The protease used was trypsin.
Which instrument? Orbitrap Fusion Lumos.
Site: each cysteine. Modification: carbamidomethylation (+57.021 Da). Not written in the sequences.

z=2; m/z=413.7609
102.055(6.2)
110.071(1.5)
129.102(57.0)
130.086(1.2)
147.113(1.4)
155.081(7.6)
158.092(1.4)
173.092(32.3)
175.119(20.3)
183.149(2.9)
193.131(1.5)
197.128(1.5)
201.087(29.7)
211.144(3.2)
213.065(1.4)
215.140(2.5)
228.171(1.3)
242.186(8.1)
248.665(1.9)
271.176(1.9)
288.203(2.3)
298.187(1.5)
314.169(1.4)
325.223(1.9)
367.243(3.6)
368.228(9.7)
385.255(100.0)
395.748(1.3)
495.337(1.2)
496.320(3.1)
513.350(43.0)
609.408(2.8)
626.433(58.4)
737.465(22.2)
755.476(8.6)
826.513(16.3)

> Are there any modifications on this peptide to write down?
No reportable modification.

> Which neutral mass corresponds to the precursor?
By the relation M = (m/z − 1.00728) × 2, M is 825.507 Da.

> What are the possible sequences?
1. AELKPLR [0.99]

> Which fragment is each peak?
  175.119 y1
  288.203 y2
  385.255 y3
  513.350 y4
  626.433 y5
  755.476 y6
  201.087 b2
  314.169 b3
  158.092 y1-NH3
  271.176 y2-NH3
  367.243 y3-H2O
  368.228 y3-NH3
  495.337 y4-H2O
  496.320 y4-NH3
  248.665 y4-NH3^2
  609.408 y5-NH3
  737.465 y6-H2O
  173.092 a2
  826.513 precursor
  183.149 int PL-CO
  211.144 int PL
  242.186 int LK
  102.055 immonium E

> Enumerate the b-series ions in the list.
b2 and b3.

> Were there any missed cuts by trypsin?
None present.

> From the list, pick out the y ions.
y1, y2, y3, y4, y5 and y6.